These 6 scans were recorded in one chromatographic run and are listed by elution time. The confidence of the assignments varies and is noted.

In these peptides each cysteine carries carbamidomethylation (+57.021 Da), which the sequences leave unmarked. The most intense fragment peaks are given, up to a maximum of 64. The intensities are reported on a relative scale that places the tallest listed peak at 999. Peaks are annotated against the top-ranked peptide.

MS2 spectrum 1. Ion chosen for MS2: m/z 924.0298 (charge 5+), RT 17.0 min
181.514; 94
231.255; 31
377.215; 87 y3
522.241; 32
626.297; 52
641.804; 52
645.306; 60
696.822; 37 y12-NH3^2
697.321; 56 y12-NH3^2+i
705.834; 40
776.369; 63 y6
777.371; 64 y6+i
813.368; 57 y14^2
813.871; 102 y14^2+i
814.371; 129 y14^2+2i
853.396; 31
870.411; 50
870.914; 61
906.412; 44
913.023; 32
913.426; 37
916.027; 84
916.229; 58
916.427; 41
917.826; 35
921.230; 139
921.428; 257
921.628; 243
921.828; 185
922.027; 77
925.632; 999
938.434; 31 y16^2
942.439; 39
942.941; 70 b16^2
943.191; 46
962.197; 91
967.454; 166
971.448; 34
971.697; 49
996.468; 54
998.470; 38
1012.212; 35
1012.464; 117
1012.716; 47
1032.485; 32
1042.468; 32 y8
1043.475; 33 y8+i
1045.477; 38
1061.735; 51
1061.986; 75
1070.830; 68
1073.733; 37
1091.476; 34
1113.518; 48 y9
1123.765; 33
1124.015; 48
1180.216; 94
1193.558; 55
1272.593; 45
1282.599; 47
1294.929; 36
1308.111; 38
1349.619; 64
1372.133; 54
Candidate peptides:
#1 KTVNMYDTQSSTFQPRPEGPFEAEHITDQPAAHEHFDTTR, weak

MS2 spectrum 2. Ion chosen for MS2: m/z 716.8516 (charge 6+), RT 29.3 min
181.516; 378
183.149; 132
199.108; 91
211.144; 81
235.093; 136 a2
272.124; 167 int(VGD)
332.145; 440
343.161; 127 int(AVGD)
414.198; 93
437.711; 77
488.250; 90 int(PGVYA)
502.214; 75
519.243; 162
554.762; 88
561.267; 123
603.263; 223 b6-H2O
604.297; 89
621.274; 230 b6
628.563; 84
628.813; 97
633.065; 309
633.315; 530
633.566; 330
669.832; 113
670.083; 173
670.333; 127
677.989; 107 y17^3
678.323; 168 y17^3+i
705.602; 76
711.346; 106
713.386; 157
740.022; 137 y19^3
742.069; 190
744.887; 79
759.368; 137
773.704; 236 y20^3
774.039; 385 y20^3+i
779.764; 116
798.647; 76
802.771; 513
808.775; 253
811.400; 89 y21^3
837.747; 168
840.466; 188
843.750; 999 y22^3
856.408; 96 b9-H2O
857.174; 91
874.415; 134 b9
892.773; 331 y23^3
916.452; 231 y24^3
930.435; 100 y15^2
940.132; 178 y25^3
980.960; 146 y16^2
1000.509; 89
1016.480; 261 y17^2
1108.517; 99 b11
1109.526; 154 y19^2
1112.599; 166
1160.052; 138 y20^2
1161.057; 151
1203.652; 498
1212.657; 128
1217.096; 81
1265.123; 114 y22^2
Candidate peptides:
#1 MMATSVPGVYAVGDVAAFPLTSVATGQESHVRQEHVTHCR, strong
Source protein: monodehydroascorbate reductase (NADH) (CHLRE_17g712100v5, A0A2K3CPN0) | Residues: 289-328

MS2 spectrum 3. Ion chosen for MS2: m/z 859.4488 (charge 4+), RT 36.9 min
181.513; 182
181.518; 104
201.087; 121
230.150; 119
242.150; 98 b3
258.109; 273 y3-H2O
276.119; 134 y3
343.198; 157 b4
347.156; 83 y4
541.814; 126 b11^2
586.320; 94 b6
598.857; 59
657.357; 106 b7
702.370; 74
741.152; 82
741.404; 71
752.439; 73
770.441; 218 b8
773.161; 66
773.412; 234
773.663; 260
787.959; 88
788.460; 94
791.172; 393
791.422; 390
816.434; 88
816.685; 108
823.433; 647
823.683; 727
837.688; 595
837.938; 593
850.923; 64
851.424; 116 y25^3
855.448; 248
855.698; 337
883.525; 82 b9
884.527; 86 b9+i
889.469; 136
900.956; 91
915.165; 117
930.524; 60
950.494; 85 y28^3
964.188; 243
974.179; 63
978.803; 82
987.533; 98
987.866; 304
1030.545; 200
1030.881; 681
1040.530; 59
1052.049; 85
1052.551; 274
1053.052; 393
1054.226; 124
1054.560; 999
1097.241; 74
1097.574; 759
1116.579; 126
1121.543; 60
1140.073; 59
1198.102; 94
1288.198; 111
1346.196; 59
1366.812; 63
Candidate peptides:
#1 GAITKDAIIQALAVHALGDKAYTNHPAFAEAEGA, strong
Source protein: Flagellar radial spoke protein 3 (RSP3, P12759) | Residues: 483-516

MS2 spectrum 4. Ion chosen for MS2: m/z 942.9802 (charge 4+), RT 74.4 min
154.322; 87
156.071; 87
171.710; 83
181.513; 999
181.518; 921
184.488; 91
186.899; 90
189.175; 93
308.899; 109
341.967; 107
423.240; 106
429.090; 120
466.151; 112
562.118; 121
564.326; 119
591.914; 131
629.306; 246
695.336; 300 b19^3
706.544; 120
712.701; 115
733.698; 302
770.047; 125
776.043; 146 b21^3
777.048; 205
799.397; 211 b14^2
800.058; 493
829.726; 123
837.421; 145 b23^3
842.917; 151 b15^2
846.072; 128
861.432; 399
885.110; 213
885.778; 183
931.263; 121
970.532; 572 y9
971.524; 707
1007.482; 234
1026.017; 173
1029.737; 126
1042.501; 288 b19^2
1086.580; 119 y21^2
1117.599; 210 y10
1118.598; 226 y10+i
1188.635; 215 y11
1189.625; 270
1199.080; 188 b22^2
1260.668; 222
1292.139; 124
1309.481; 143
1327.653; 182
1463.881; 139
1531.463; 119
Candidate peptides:
#1 AHAESINLEFEKDISEAQALEALAAFPGVSIINDR, strong
Source protein: aspartate-semialdehyde dehydrogenase (CHLRE_09g389689v5, A8J173) | Residues: 277-311

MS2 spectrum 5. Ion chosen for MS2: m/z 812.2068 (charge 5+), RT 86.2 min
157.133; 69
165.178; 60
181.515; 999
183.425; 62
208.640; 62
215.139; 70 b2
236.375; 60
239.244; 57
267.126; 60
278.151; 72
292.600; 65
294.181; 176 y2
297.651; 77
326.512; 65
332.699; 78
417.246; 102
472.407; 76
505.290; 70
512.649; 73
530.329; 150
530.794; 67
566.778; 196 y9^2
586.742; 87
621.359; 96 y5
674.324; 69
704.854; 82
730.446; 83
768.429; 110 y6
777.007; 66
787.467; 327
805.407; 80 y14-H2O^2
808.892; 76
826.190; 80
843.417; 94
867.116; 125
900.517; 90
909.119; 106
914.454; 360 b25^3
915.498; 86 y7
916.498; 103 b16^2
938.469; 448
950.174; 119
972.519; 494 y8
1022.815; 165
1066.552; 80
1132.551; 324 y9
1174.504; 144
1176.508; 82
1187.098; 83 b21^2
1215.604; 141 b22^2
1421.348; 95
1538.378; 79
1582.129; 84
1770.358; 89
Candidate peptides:
#1 LTLDELKAPLKSEFVM(ox)HMTDGGPVDALCGFFDVLFK, moderate
#2 LTLDELKAPLKSEFVMHM(ox)TDGGPVDALCGFFDVLFK, very weak
Localization is not certain.
Source protein: Protein arginine N-methyltransferase domain-containing protein (CHLRE_12g558100v5, A8JGX5) | Residues: 254-289

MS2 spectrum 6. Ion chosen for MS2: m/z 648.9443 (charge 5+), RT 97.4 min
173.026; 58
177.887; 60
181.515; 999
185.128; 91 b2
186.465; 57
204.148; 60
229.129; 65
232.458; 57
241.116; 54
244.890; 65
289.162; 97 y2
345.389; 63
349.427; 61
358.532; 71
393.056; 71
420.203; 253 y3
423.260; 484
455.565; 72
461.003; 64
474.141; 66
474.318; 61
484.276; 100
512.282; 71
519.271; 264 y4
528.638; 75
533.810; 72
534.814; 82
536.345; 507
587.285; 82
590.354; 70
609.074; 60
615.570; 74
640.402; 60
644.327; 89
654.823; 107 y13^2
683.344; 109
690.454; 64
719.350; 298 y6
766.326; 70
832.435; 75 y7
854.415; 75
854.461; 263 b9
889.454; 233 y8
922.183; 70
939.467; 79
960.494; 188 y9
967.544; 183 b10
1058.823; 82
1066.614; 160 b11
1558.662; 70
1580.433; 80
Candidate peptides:
#1 LAAADLLADLVLGGGGGAAAALAGGAYAGLAEVMNR, strong
Source protein: Uncharacterized protein (CHLRE_08g367250v5, A0A2K3DGY1) | Residues: 1442-1477

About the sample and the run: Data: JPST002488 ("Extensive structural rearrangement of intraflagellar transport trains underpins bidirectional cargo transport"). The sample under study is from Chlamydomonas reinhardtii. Conditions of this sample: strain: CC-4422 (dhc1b-3, mt+); genotype: dhc1b-3 temperature-sensitive dynein-2 heavy chain mutant; material: cilia; treatment: 34 °C for 10 hours, in situ DSSO cross-linking; medium: Tris-acetate-phosphate (TAP); extract: DSSO cross-linked peptides, size exclusion chromatography fraction; fraction: SEC B2. Enzymatic digestion was performed using trypsin. Instrument of acquisition: Orbitrap Eclipse.